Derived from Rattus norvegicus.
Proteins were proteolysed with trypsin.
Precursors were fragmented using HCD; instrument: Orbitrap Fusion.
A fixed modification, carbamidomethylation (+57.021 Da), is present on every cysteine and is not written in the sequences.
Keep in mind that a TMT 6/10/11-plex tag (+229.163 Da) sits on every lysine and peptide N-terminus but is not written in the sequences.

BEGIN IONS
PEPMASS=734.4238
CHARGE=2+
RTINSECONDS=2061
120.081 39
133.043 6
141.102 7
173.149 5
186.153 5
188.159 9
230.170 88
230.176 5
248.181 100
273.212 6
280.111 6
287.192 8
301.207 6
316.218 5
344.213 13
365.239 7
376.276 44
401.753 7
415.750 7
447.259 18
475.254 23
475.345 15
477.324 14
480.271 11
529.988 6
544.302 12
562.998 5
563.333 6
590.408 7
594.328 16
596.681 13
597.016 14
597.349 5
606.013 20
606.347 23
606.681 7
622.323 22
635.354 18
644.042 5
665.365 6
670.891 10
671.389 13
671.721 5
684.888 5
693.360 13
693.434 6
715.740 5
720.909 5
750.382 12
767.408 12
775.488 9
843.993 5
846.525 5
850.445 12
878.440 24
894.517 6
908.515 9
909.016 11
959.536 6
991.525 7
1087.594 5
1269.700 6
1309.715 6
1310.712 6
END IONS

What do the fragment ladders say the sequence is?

The precursor's neutral mass is 1466.833 Da, given m/z 734.4238 and charge 2+.

In the y series, reading runs from the C-terminus and begins at water plus a proton (19.018):
y1 376.276: +357.258 = K(+229.16)
y2 477.324: +101.048 = T
y3 590.408: +113.084 = L/I
y5 775.488: +185.080 = a gap (could be A + N, or G + Q, in either order)
y6 846.525: +71.037 = A
What is left from the last y ion to MH+: 621.32 = an open gap

b ladder as read from the N-terminus, with a proton (1.007) as the base:
b1 287.192: +286.185 = G with the terminal +229.16
b2 344.213: +57.021 = G
b3 475.254: +131.041 = M
b4 622.323: +147.069 = F
b5 693.360: +71.037 = A
b6 750.382: +57.022 = G
b7 878.440: +128.058 = Q
b8 991.525: +113.085 = L/I
(MH+ - H2O) less the final b ion: 458.30 = a gap (could be K(+229.16) + T, in either order)

The peptide assignment is GGMFAGQLTK, for which the calculated mass is 1466.832 Da. Note that the steps do not separate L from I.

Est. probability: 0.99
Fragment annotation:
Imm-F 120.081
whole tag 230.170
b1 287.192
a2 316.218
b2 344.213
y1 376.276
a3 447.259
b3 475.254
y2 477.324
y3 590.408
a4 594.328
b4 622.323
a5 665.365
b5 693.360
b6 750.382
y5 775.488
y6 846.525
a7 850.445
b7 878.440
b8 991.525